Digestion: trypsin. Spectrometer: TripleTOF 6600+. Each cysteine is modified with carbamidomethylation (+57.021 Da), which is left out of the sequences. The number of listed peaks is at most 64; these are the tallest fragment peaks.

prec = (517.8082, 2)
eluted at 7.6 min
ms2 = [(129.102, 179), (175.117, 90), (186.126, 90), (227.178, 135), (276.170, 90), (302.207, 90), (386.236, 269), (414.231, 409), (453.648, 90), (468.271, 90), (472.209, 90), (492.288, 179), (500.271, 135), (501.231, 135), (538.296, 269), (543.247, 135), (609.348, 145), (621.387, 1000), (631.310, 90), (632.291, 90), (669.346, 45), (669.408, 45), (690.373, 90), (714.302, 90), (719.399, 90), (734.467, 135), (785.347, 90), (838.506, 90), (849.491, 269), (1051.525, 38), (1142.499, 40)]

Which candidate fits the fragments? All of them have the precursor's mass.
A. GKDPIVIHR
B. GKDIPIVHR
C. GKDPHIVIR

Answer: B (GKDIPIVHR). Count the b and y ions that match: 4 for A, 6 for B and 4 for C.

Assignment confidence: probable
Interpreted peaks:
| m/z | ion |
|---|---|
| 175.117 | y1 |
| 621.387 | y5 |
| 734.467 | y6 |
| 849.491 | y7 |
| 186.126 | b2 |
| 414.231 | b4 |
| 386.236 | a4 |